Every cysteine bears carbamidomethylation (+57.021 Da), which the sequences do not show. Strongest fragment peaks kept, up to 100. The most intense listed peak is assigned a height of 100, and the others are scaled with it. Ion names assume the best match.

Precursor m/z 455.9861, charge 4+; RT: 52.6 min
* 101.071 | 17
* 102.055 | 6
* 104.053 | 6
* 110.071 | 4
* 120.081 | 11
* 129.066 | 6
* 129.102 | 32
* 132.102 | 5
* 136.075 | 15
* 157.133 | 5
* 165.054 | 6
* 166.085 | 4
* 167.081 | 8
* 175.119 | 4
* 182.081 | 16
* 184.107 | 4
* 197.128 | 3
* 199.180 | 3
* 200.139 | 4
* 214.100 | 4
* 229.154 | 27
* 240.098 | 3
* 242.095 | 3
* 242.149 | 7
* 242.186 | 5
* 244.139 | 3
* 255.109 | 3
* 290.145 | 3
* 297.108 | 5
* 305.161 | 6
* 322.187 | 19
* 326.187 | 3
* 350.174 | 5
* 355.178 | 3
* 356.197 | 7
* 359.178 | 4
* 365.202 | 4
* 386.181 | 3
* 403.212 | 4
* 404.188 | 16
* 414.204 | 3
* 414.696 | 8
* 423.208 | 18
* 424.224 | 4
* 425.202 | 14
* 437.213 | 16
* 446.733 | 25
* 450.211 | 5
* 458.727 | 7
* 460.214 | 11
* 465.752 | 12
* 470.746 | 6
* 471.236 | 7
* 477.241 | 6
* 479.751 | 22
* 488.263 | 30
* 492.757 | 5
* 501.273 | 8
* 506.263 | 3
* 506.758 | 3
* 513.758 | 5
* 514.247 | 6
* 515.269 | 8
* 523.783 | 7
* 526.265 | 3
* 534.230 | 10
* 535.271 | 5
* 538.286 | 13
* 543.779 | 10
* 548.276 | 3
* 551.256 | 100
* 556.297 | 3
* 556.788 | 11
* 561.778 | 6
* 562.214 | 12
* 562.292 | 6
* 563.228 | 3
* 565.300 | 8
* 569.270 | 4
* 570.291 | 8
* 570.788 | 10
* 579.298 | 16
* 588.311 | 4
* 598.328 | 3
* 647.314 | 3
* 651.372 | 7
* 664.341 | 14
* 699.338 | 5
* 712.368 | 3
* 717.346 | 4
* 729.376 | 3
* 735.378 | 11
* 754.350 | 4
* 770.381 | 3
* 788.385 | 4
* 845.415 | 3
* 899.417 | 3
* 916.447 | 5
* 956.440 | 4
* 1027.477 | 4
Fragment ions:
- 166.085: y1 +F
- 322.187: y2 +R
- 437.213: y3 +D
- 551.256: y4 +N
- 664.341: y5 +L
- 735.378: y6 +A
- 244.139: b2 +SR
- 460.214: b4 +SE
- 588.311: b5 +K
- 717.346: b6 +E
- 359.178: b6^2
- 845.415: b7 +Q
- 423.208: b7^2
- 479.751: b8^2 +L
- 543.779: b9^2 +Q
- 579.298: b10^2 +A
- 305.161: y2-NH3
- 534.230: y4-NH3
- 647.314: y5-NH3
- 699.338: b6-H2O
- 350.174: b6-H2O^2
- 414.204: b7-H2O^2
- 414.696: b7-NH3^2
- 470.746: b8-H2O^2
- 471.236: b8-NH3^2
- 535.271: b9-NH3^2
- 570.788: b10-NH3^2
- 242.149: internal QL
- 501.273: internal RSEK
- 101.071: imm(Q)
- 102.055: imm(E)
- 120.081: imm(F)
Matches:
- SRSEKEQLQALNDRF, probability 0.99
PTMs: none
Formula: C76H125N25O27
Share of listed intensity explained: 44%
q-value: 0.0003
Protein match: Neurofilament heavy polypeptide (NEFH, P12036)
Protein's organism: Homo sapiens
Neutral mass: 1819.915 Da
Order not shown by the fragments: S1-R2, S3-E4

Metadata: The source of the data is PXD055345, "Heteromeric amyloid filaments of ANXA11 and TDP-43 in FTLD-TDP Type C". The sample material stems from Homo sapiens. The sample: material: prefrontal cortex, sarkosyl-insoluble filament extract; clinical group: FTLD-TDP type C; extract: sarkosyl-insoluble, chymotrypsin digest; fraction: 2. Cleaved with chymotrypsin. Setup: Q Exactive Plus, HCD.